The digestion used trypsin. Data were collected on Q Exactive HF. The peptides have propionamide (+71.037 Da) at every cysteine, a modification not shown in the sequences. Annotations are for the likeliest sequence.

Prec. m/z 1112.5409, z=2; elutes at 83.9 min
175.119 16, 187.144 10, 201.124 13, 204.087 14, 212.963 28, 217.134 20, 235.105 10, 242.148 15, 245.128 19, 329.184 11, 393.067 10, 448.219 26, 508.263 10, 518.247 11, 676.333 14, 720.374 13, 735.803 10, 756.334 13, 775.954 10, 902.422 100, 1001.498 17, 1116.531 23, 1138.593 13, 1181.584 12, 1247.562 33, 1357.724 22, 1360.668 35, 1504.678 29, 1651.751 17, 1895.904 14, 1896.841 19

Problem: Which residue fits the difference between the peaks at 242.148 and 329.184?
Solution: The distance between the peaks is 87.036, which fits the residue mass of serine (S), 87.032.

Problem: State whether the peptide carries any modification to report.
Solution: No, nothing to report.

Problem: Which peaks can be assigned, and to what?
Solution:
ion	m/z
y3	448.219
y5	676.333
y7	902.422
y8	1001.498
y9	1116.531
y10	1247.562
y11	1360.668
y13	1504.678
y14	1651.751
y16	1895.904
b3	242.148
b4	329.184
b7	720.374
int SL	201.124
int PF-CO	217.134
int PF	245.128

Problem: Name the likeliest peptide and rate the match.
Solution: AAVSPFFGSLMDVPEEVWDK, probability 0.99

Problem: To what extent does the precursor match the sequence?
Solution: Compared with the calculated m/z (1112.5352), the error amounts to +5.1 ppm.

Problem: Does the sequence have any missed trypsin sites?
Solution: Missed cleavages: none.

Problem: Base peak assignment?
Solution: It is y7 at m/z 902.422: the last 7 residues (PEEVWDK), charge 1+.